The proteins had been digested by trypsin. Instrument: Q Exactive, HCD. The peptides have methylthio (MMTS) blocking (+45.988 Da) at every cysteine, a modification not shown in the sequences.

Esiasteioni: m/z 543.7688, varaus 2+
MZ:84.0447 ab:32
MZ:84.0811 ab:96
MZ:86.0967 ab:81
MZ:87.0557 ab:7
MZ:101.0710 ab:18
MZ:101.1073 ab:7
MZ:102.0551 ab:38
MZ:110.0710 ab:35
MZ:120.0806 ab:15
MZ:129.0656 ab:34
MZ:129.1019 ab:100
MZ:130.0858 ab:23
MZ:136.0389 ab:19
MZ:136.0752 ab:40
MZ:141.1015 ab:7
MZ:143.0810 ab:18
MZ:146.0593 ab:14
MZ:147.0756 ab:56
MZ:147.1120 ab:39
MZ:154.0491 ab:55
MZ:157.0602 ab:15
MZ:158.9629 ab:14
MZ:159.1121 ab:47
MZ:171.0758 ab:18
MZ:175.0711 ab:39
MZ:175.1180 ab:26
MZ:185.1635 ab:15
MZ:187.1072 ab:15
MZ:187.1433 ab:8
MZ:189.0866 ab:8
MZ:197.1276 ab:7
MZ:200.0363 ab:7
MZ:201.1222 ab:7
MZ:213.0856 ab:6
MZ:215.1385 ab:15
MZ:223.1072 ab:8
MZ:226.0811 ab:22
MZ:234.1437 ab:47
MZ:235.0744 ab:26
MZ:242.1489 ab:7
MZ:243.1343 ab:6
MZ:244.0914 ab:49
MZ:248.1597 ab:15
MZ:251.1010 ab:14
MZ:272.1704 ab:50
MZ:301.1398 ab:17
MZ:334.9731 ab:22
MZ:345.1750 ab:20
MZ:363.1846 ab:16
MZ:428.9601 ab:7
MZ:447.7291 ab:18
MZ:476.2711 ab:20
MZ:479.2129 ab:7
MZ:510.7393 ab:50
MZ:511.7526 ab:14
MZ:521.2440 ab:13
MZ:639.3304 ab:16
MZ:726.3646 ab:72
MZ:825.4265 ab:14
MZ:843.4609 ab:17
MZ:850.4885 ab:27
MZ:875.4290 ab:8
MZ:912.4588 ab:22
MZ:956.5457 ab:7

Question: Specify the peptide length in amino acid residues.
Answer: It has 10 residues.

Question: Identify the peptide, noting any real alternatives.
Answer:
- SSSVSYLESK | 0.99

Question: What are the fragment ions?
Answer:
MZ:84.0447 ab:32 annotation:imm. E-H2O
MZ:84.0811 ab:96 annotation:imm. K-NH3
MZ:86.0967 ab:81 annotation:imm. L/I
MZ:87.0557 ab:7 annotation:?
MZ:101.0710 ab:18 annotation:?
MZ:101.1073 ab:7 annotation:imm. K
MZ:102.0551 ab:38 annotation:imm. E
MZ:110.0710 ab:35 annotation:?
MZ:120.0806 ab:15 annotation:?
MZ:129.0656 ab:34 annotation:?
MZ:129.1019 ab:100 annotation:y1-H2O
MZ:130.0858 ab:23 annotation:y1-NH3
MZ:136.0389 ab:19 annotation:?
MZ:136.0752 ab:40 annotation:imm. Y
MZ:141.1015 ab:7 annotation:?
MZ:143.0810 ab:18 annotation:?
MZ:146.0593 ab:14 annotation:?
MZ:147.0756 ab:56 annotation:a2
MZ:147.1120 ab:39 annotation:y1
MZ:154.0491 ab:55 annotation:?
MZ:157.0602 ab:15 annotation:b2-H2O
MZ:158.9629 ab:14 annotation:?
MZ:159.1121 ab:47 annotation:?
MZ:171.0758 ab:18 annotation:?
MZ:175.0711 ab:39 annotation:b2
MZ:175.1180 ab:26 annotation:?
MZ:185.1635 ab:15 annotation:?
MZ:187.1072 ab:15 annotation:?
MZ:187.1433 ab:8 annotation:?
MZ:189.0866 ab:8 annotation:?
MZ:197.1276 ab:7 annotation:?
MZ:200.0363 ab:7 annotation:?
MZ:201.1222 ab:7 annotation:?
MZ:213.0856 ab:6 annotation:?
MZ:215.1385 ab:15 annotation:?
MZ:223.1072 ab:8 annotation:?
MZ:226.0811 ab:22 annotation:?
MZ:234.1437 ab:47 annotation:y2
MZ:235.0744 ab:26 annotation:?
MZ:242.1489 ab:7 annotation:?
MZ:243.1343 ab:6 annotation:?
MZ:244.0914 ab:49 annotation:b3-H2O
MZ:248.1597 ab:15 annotation:?
MZ:251.1010 ab:14 annotation:?
MZ:272.1704 ab:50 annotation:?
MZ:301.1398 ab:17 annotation:?
MZ:334.9731 ab:22 annotation:?
MZ:345.1750 ab:20 annotation:y3-H2O
MZ:363.1846 ab:16 annotation:y3
MZ:428.9601 ab:7 annotation:?
MZ:447.7291 ab:18 annotation:y8-H2O(2+)
MZ:476.2711 ab:20 annotation:y4
MZ:479.2129 ab:7 annotation:?
MZ:510.7393 ab:50 annotation:?
MZ:511.7526 ab:14 annotation:?
MZ:521.2440 ab:13 annotation:?
MZ:639.3304 ab:16 annotation:y5
MZ:726.3646 ab:72 annotation:y6
MZ:825.4265 ab:14 annotation:y7
MZ:843.4609 ab:17 annotation:?
MZ:850.4885 ab:27 annotation:?
MZ:875.4290 ab:8 annotation:?
MZ:912.4588 ab:22 annotation:y8
MZ:956.5457 ab:7 annotation:?

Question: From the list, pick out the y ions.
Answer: y1, y2, y3, y4, y5, y6, y7 and y8.